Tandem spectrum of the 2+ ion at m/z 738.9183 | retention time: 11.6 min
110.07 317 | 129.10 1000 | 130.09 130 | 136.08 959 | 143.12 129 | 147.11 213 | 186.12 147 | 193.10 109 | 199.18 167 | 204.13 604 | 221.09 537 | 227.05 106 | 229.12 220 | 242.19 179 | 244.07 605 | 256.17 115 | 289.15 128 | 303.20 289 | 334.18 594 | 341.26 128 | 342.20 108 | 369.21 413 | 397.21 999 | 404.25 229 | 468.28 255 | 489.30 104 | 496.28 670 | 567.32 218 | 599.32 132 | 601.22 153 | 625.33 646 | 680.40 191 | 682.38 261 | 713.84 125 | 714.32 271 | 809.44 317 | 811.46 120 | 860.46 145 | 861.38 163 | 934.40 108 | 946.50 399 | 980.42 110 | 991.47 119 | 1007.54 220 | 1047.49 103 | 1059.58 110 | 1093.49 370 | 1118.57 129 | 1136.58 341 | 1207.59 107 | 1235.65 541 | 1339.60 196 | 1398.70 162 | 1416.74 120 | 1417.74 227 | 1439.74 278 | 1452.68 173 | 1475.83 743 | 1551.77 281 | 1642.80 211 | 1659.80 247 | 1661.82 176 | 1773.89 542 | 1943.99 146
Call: IKVEFEELLQTK
Assignment confidence: 90%
PTMs: none; Formula: C68H113N15O21; Calculated mass: 1475.8235 Da; Mass error: -1.0 ppm; Explained intensity: 18%; Bond coverage: 7 of 11; Order taken from the database: E6-L8, L9-T11
Peak identities:
y1 147.11
y4 489.30
y7 860.46
y8 1007.54
y9 1136.58
y10 1235.65
y11++ 682.38
b2 242.19
b3 341.26
y1-H2O 129.10
y1-NH3 130.09
y9-H2O 1118.57

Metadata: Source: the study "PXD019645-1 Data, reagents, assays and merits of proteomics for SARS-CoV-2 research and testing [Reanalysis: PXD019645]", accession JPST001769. The data also served to build spectral libraries for DIA and PRM assays of SARS-CoV-2 proteins. Protein cleavage by trypsin. Acquired on Orbitrap Fusion Lumos.